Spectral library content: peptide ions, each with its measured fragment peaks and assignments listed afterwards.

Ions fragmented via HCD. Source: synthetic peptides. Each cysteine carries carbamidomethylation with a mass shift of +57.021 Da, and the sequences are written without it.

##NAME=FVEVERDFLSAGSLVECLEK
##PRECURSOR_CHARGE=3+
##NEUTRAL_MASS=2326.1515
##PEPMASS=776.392
120.081 ... 0.48 [immonium F]
147.113 ... 0.14 [y1]
159.077 ... 0.06 [int SA]
201.123 ... 0.07 [int LS]
216.098 ... 0.06 [int SAG]
219.149 ... 0.84 [a2]
247.144 ... 0.61 [b2]
258.145 ... 0.07 [y2-H2O]
276.155 ... 0.10 [y2]
285.119 ... 0.07
376.186 ... 0.22 [b3]
389.240 ... 0.06 [y3]
445.736 ... 0.08 [y7++]
489.251 ... 0.06 [y8++]
497.753 ... 0.25
508.757 ... 0.06 [y9-H2O++]
511.750 ... 0.13 [b8++]
549.270 ... 0.28 [y4]
553.280 ... 0.09 [y10++]
554.295 ... 0.23
568.292 ... 0.18 [b9++]
587.792 ... 0.10 [y11-H2O++]
596.797 ... 0.15 [y11++]
602.803 ... 0.35 [b10-H2O++]
611.809 ... 0.26 [b10++]
638.321 ... 0.15 [b11-H2O++]
647.327 ... 0.12 [b11++]
666.832 ... 0.07 [b12-H2O++]
675.838 ... 0.23 [b12++]
678.313 ... 0.72 [y5]
696.845 ... 0.09
701.347 ... 0.06
710.349 ... 0.46 [b13-H2O++]
719.355 ... 0.24 [b13++]
752.892 ... 0.06
760.398 ... 0.07 [b6]
764.384 ... 0.07
766.891 ... 0.21 [b14-H2O++]
770.388 ... 0.30 [prec-H2O+++]
862.436 ... 0.06 [y15++]
875.426 ... 0.08 [b7]
889.441 ... 0.07
890.464 ... 0.45 [y7]
926.960 ... 0.16 [y16++]
958.461 ... 0.06
976.492 ... 0.27 [y17++]
977.497 ... 0.53 [y8]
1016.508 ... 0.11 [y9-H2O]
1022.495 ... 0.37 [b8]
1032.011 ... 0.25 [y18-H2O++]
1034.519 ... 1.00 [y9]
1041.015 ... 0.97 [y18++]
1091.051 ... 0.10
1105.554 ... 0.26 [y10]
1135.579 ... 0.45 [b9]
1162.551 ... 0.06
1174.572 ... 0.09 [y11-H2O]
1192.588 ... 0.41 [y11]
1204.597 ... 0.07 [b10-H2O]
1222.609 ... 0.15 [b10]
1293.645 ... 0.12 [b11]
1350.668 ... 0.07 [b12]
1419.696 ... 0.07 [b13-H2O]
1437.701 ... 0.09 [b13]
END
Estimated confidence: near certain, 99%

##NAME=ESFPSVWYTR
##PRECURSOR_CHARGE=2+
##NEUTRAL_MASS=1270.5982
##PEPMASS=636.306
120.081 ... 0.34 [immonium F]
157.097 ... 0.01 [int PS-CO]
167.082 ... 0.02 [int PS-H2O]
168.102 ... 0.02
169.133 ... 0.09
171.076 ... 0.01
175.119 ... 0.03 [y1]
181.060 ... 0.02
185.092 ... 0.03 [int PS]
186.087 ... 0.03
189.087 ... 0.03 [a2]
197.128 ... 0.06
199.071 ... 0.11 [b2-H2O]
217.082 ... 0.11 [b2]
217.133 ... 0.01 [int FP-CO]
245.129 ... 0.01 [int FP]
266.149 ... 0.03 [int PSV-H2O]
276.167 ... 0.05 [y2]
284.160 ... 0.05 [int PSV]
299.171 ... 0.01
300.134 ... 0.04
318.145 ... 0.02
328.128 ... 0.02
346.139 ... 0.20 [b3-H2O]
364.150 ... 0.05 [b3]
379.235 ... 0.02
397.243 ... 0.01
415.197 ... 0.02
439.230 ... 0.15 [y3]
443.192 ... 0.03 [b4-H2O]
445.729 ... 0.02 [y7-H2O++]
454.734 ... 0.96 [y7++]
502.229 ... 0.02
512.213 ... 0.07
528.269 ... 0.44 [y8++]
530.224 ... 0.04 [b5-H2O]
530.330 ... 0.01
583.289 ... 0.02
611.282 ... 0.08
618.296 ... 0.02
625.309 ... 0.41 [y4]
627.346 ... 0.04
629.292 ... 0.04 [b6-H2O]
645.358 ... 0.01
647.303 ... 0.01 [b6]
724.377 ... 0.12 [y5]
756.869 ... 0.02
757.369 ... 0.02
774.400 ... 0.03
792.388 ... 0.02
792.888 ... 0.02
811.409 ... 0.21 [y6]
815.372 ... 0.02 [b7-H2O]
821.393 ... 0.01
875.445 ... 0.07
906.944 ... 0.01
907.447 ... 0.02
908.462 ... 1.00 [y7]
988.530 ... 0.02
1055.532 ... 0.09 [y8]
1075.562 ... 0.17
1104.530 ... 0.01
1142.569 ... 0.01 [y9]
1174.625 ... 0.02
END
Estimated confidence: near certain, 99%

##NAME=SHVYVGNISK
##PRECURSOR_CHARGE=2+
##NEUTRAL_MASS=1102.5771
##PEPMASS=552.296
129.102 ... 0.02 [y1-H2O]
147.113 ... 0.04 [y1]
197.103 ... 0.04 [a2]
208.072 ... 0.07
225.098 ... 1.00 [b2]
234.145 ... 0.09 [y2]
245.472 ... 0.01
251.150 ... 0.01
296.172 ... 0.02 [a3]
306.158 ... 0.01 [b3-H2O]
324.167 ... 0.66 [b3]
347.230 ... 0.02 [y3]
435.727 ... 0.01 [b8++]
459.232 ... 0.02 [a4]
461.272 ... 0.02 [y4]
479.247 ... 0.02 [b9++]
487.233 ... 0.11 [b4]
498.774 ... 0.02
508.779 ... 0.17 [y9++]
518.293 ... 0.18 [y5]
525.772 ... 0.07
530.289 ... 0.01
534.776 ... 0.09
543.292 ... 0.25 [prec-H2O++]
544.787 ... 0.01
558.307 ... 0.01 [a5]
586.297 ... 0.12 [b5]
617.362 ... 0.15 [y6]
643.324 ... 0.01 [b6]
757.350 ... 0.04
780.425 ... 0.73 [y7]
854.425 ... 0.03
870.443 ... 0.07 [b8]
879.494 ... 0.82 [y8]
939.467 ... 0.01 [b9-H2O]
957.492 ... 0.04
975.489 ... 0.01
END
Estimated confidence: near certain, 99%